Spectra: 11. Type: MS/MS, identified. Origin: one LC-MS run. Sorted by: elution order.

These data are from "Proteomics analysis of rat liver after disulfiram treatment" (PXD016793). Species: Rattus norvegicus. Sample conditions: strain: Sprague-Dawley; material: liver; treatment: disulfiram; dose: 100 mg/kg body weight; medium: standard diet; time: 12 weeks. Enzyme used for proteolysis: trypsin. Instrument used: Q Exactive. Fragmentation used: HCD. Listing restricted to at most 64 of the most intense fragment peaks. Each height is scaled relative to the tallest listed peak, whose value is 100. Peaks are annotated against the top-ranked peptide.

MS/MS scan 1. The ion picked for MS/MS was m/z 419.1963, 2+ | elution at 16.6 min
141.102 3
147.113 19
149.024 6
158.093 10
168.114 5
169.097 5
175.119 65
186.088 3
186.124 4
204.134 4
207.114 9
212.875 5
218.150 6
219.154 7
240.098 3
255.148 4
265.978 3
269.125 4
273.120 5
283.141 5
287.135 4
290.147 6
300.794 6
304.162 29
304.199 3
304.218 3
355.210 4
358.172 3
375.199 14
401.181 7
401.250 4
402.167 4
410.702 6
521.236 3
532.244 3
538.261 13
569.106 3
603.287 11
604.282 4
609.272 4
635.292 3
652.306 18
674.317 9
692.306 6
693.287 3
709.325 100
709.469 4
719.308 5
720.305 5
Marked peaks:
158.093  a2
175.119  y1
186.088  b2
287.135  y2-17
304.162  y2
358.172  y3-17
375.199  y3
521.236  y4-17
538.261  y4
652.306  y5
692.306  y6-17
709.325  y6
Putative IDs:
* QGNYAER	almost certain

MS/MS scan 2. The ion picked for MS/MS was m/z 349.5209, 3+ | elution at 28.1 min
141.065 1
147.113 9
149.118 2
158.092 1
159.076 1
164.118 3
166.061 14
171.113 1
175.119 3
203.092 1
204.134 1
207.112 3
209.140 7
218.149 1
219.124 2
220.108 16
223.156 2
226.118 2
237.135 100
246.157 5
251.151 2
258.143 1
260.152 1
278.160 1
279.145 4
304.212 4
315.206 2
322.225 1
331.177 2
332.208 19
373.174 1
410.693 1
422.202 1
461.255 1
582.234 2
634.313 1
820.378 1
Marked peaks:
158.092  y1-17
175.119  y1
373.174  y6-18^2
410.693  y7^2
634.313  y5
820.378  y7
Putative IDs:
* ILGEEDKSR	highly likely

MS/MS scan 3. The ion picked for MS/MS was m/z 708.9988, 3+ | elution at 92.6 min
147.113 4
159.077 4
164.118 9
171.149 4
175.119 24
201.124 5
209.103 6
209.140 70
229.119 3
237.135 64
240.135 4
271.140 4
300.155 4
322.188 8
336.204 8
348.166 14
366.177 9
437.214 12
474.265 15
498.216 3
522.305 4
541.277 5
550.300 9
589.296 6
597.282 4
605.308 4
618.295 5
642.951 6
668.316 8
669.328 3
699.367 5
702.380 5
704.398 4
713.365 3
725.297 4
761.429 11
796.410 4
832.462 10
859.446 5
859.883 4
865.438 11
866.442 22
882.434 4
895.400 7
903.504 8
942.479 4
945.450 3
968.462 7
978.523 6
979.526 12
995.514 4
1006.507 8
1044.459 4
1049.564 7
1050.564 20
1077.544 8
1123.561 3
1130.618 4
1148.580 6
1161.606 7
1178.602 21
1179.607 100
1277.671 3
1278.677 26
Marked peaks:
171.149  a2
175.119  y1
336.204  b3
498.216  y3
541.277  y9^2
597.282  y4
642.951  y16^3
668.316  y5
669.328  b6
796.410  y6
859.883  y14^2
895.400  y15^2
968.462  y8
1044.459  b9
Putative IDs:
* VVHAFDMEDLGDKAVYC[+57.0215]R	highly likely

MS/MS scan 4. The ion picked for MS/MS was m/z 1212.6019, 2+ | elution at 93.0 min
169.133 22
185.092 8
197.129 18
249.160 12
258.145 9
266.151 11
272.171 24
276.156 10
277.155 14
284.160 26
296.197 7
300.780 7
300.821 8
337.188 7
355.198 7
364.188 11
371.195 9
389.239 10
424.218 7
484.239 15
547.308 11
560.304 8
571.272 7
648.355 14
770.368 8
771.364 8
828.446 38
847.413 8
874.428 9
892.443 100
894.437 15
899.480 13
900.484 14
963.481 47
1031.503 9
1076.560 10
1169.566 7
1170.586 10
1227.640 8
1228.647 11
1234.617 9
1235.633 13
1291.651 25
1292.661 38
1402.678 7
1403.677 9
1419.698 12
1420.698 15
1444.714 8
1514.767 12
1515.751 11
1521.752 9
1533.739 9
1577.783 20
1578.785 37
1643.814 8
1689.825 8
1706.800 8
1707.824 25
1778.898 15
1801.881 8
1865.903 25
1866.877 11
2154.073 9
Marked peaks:
169.133  int. PV-28
185.092  int. SP
197.129  int. PV
249.160  a2
258.145  y2-18
266.151  int. SPV-18
276.156  y2
277.155  b2
284.160  int. SPV
355.198  int. PVSA
364.188  b3
389.239  y3
484.239  int. PVSAE
547.308  y5
560.304  b5
648.355  y6
828.446  y8-64
847.413  b8
874.428  y8-18
892.443  y8
899.480  y9-64
900.484  y9-64 iso1
963.481  y9
1076.560  y10
1234.617  y12
1291.651  y13
1292.661  y13 iso1
1402.678  y14-17
1403.677  y14-17 iso1
1419.698  y14
1420.698  y14 iso1
1444.714  b15-17
1514.767  b16-18
1515.751  b16-17
1577.783  y16
1578.785  y16 iso1
1689.825  y17-17
1706.800  y17
Putative IDs:
* YLSPVSAEGTQGGTIAPM[+15.9949]TGTIEK	almost certain

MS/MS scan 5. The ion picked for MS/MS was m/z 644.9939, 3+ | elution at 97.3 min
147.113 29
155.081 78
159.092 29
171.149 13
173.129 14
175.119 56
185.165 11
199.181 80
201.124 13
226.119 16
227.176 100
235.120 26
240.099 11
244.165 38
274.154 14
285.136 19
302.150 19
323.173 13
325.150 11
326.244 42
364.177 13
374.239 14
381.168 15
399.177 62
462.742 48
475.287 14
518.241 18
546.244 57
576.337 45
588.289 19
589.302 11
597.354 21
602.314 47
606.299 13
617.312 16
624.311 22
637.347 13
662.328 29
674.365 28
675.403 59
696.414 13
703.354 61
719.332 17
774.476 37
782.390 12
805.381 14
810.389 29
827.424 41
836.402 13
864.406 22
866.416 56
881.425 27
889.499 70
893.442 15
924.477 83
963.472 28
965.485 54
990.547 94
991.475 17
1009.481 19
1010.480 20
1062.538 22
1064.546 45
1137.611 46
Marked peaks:
147.113  y1
159.092  imm(W)
235.120  b2
323.173  int. QPP
364.177  b3-18
462.742  y9^2
602.314  y6
606.299  b5-18
624.311  b5
810.389  b6
827.424  y8
881.425  b7
924.477  y9
991.475  b8-18
1009.481  b8
1010.480  b8 iso1
Putative IDs:
* HPFIEWAQPPQPSGVDK	almost certain

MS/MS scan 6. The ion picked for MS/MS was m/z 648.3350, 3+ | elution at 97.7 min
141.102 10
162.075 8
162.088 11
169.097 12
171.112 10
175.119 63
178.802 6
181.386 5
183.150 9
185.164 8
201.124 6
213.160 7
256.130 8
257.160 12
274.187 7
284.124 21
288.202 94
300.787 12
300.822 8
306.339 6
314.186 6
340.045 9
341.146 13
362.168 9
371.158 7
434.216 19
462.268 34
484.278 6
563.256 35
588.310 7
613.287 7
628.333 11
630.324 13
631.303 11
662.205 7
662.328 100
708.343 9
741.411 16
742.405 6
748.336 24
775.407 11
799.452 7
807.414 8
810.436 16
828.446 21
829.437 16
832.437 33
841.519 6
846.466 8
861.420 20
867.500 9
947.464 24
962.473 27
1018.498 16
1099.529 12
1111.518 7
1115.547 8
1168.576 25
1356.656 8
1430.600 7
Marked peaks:
141.102  int. PA-28
169.097  int. PA
171.112  int. GI
175.119  y1
185.164  int. IV-28
201.124  int. LS
213.160  int. IV
256.130  int. SPA
257.160  b2
274.187  y2
284.124  int. PAD
341.146  int. PADG
371.158  int. SPAD
434.216  y3
563.256  y4
628.333  b5
662.328  y5
741.411  b6
775.407  y6
810.436  b7-18
828.446  b7
832.437  y7
947.464  y8
1018.498  y9
1115.547  y10
1168.576  b11
Putative IDs:
* KQEELLSPADGIVEC[+57.0215]VR	almost certain
Likely interfering peptide: KVDFVSGLHTLC[+57.0215]GAGDIR (3+), giving y2 288.202, y6 588.310, y7 748.336, b8 846.466, y8 861.420, y9 962.473, y10 1099.529

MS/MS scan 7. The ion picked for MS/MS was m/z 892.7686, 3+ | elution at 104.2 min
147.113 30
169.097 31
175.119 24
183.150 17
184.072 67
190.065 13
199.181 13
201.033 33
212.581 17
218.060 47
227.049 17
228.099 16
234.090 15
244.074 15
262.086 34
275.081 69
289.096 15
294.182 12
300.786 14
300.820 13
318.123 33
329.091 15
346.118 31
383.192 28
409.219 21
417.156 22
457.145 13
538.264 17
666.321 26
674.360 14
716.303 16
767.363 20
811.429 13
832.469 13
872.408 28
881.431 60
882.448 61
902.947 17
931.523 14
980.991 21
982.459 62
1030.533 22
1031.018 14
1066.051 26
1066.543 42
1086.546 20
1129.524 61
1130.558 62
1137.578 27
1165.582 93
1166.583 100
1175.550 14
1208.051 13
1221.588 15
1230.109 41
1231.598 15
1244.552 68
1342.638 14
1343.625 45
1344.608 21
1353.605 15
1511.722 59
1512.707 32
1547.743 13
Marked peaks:
169.097  int. PA
175.119  y1
190.065  a2
218.060  b2
275.081  b3
289.096  int. C[+57.0215]GA
294.182  int. PPV
318.123  a4
346.118  b4
383.192  int. PAVD
409.219  y3
417.156  b5
538.264  y4
666.321  y5
716.303  b8
767.363  y6
872.408  b9
902.947  y16^2
980.991  y17^2
982.459  y8
1030.533  y18^2
1066.051  y19^2
1129.524  y9
1130.558  y20^2
1137.578  a12
1165.582  b12
1166.583  b12 iso1
1230.109  y23^2
1244.552  y10
1343.625  y11
1511.722  y13
Putative IDs:
* GC[+57.0215]GAAEAVRPPVPAVDFTNTQEAYR	almost certain

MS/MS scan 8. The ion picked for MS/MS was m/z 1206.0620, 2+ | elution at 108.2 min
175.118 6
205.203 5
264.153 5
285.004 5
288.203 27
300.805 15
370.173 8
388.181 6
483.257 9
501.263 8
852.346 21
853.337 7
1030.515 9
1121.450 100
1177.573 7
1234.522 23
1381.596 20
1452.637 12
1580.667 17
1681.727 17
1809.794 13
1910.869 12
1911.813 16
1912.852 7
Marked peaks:
175.118  y1
288.203  y2
370.173  b5-18
388.181  b5
483.257  b6-18
501.263  b6
852.346  y7
1030.515  b12
1121.450  y10
1177.573  b13
1234.522  y11
1381.596  y12
1452.637  y13
1580.667  y15
1681.727  y16
1809.794  y17
1910.869  y18
Putative IDs:
* TGSAALTQTGAAFLPGDSC[+57.0215]SDDLR	highly likely

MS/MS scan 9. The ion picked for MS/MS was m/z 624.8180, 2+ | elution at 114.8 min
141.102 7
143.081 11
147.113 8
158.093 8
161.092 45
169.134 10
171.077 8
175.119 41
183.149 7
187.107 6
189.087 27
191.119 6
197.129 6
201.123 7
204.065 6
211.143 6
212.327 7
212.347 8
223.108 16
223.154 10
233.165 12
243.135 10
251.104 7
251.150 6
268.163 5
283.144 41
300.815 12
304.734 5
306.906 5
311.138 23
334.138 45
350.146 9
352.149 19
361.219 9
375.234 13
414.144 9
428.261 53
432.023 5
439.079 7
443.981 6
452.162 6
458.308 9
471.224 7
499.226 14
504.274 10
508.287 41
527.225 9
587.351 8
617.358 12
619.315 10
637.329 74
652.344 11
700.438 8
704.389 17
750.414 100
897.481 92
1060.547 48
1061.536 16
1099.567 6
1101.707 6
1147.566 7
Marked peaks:
158.093  y1-17
161.092  a2
171.077  b2-18
175.119  y1
187.107  int. SV
189.087  b2
223.108  int. SY-28
243.135  int. IE
251.104  int. SY
283.144  int. YF-28
311.138  int. YF
334.138  b3-18
352.149  b3
361.219  y3
508.287  y4
619.315  y5-18
637.329  y5
750.414  y6
897.481  y7
1060.547  y8
Putative IDs:
* TSYFIEFSVR	almost certain

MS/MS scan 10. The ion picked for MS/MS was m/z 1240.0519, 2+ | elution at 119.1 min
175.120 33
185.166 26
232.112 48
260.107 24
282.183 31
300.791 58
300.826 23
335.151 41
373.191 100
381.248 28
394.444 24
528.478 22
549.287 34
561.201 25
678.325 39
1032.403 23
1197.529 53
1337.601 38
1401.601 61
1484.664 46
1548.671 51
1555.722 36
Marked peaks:
175.120  y1
185.166  a2
232.112  int. C[+57.0215]V-28
260.107  int. C[+57.0215]V
335.151  y2
373.191  b3
549.287  y4
678.325  y5
1197.529  y10
1555.722  y14-64
Putative IDs:
* VIC[+57.0215]VEGDSAFGFSGM[+15.9949]EVETIC[+57.0215]R	highly likely

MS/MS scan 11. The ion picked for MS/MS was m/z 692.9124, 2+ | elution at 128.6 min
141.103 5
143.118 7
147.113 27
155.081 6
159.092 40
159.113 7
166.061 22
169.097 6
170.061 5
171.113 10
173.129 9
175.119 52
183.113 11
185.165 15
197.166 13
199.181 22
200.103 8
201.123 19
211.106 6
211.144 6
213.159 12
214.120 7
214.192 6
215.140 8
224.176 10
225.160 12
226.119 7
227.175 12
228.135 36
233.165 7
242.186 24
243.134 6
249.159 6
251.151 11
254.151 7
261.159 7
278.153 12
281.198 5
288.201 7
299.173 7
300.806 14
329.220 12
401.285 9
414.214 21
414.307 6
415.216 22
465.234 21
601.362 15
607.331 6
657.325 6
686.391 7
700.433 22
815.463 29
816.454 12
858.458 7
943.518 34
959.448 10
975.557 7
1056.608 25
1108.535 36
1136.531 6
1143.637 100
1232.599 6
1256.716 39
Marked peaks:
143.118  int. VA-28
171.113  int. VA
173.129  int. LS-28
175.119  y1
183.113  int. LS-18
199.181  int. LL-28
201.123  int. LS
214.192  a2
215.140  int. EL-28
224.176  b2-18
225.160  b2-17
227.175  int. LL
242.186  b2
243.134  int. EL
288.201  y2
329.220  b3
401.285  y3
601.362  y5
700.433  y6
815.463  y7
943.518  y8
1056.608  y9
1143.637  y10
1256.716  y11
Putative IDs:
* KLSLQDVAELLR	almost certain